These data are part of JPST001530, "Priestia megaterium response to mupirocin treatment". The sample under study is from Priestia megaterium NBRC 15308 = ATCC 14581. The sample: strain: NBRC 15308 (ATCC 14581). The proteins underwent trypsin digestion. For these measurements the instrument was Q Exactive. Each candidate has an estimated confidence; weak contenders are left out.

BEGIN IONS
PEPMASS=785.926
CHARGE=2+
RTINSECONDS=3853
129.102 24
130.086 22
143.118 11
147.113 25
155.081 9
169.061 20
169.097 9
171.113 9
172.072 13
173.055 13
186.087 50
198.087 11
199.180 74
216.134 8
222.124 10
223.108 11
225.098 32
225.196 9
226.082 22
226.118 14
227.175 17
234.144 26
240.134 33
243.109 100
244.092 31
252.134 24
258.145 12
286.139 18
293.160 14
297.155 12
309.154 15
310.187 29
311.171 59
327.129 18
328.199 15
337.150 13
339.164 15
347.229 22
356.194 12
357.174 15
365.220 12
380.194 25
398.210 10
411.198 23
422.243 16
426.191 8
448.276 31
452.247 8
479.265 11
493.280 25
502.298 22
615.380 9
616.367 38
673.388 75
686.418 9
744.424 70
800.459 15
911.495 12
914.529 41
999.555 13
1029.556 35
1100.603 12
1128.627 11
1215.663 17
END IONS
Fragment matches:
147.113,y1+ +K
234.144,y2+ +S
347.229,y3+ +L
448.276,y4+ +T
616.367,y6+ +PA
673.388,y7+ +G
744.424,y8+ +A
914.529,y10+ +GI
1029.556,y11+ +D
1128.627,y12+ +V
1215.663,y13+ +S
186.087,b2+ +AN
243.109,b3+ +G
356.194,b4+ +L
129.102,y1-H2O+
130.086,y1-NH3+
216.134,y2-H2O+
169.061,b2-NH3+
225.098,b3-H2O+
226.082,b3-NH3+
339.164,b4-NH3+
328.199,a4+
143.118,int. GL-CO
155.081,int. GP
169.097,int. PA
171.113,int. GL
172.072,int. NG
173.055,int. DG
226.118,int. AGP
240.134,int. GLS-H2O
258.145,int. GLS
286.139,int. DGI
297.155,int. AGPA
357.174,int. DGIA
Likeliest peptide: ANGLSVDGIAGPATLSK
Estimated confidence: firm
Theoretical neutral mass: 1569.8362 Da
Matched intensity: 61%
Backbone bonds with an ion: 13 of 16
Protein: Putative peptidoglycan binding domain protein (BG04_5540, A0A0B6AWX1)
Location: 150-166
Species: Priestia megaterium